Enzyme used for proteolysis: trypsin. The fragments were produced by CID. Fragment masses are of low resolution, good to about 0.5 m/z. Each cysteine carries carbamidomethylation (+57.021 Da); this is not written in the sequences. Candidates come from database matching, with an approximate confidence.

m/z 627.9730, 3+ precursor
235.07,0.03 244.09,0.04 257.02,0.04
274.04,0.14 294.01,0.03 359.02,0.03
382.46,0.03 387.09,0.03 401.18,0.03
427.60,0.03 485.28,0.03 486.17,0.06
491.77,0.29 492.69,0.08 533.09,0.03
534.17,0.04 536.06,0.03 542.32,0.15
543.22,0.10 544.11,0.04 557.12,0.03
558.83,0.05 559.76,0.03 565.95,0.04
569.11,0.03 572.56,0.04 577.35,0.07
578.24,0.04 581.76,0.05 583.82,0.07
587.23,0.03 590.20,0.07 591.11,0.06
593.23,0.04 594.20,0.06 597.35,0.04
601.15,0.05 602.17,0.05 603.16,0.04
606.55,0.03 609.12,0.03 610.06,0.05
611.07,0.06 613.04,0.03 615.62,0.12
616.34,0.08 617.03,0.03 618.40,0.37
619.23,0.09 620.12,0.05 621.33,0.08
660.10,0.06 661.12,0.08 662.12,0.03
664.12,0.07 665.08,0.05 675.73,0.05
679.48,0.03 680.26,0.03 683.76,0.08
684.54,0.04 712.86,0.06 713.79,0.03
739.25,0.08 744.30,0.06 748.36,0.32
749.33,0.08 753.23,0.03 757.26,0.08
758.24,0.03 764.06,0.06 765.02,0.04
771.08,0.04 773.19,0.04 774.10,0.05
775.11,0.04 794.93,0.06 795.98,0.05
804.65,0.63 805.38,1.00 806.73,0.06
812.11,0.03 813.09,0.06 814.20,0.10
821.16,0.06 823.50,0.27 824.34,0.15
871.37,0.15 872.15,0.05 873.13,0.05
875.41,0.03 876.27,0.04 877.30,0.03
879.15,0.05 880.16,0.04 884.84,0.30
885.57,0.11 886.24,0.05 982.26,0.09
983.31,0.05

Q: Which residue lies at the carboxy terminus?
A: Lysine, symbol K.

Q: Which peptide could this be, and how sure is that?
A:
#1 ICIEAESSLDYGHIFK - 99%

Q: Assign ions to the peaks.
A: 274.04 is b2 | 587.23 is b5 | 661.12 is b12-H2O++ | 683.76 is y12++ | 748.36 is y13++ | 805.38 is y14++ | 884.84 is y15++

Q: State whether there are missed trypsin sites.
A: None.

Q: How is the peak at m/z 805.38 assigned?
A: At m/z 805.38: y14++, corresponding to the last 14 residues (IEAESSLDYGHIFK), charge 2+.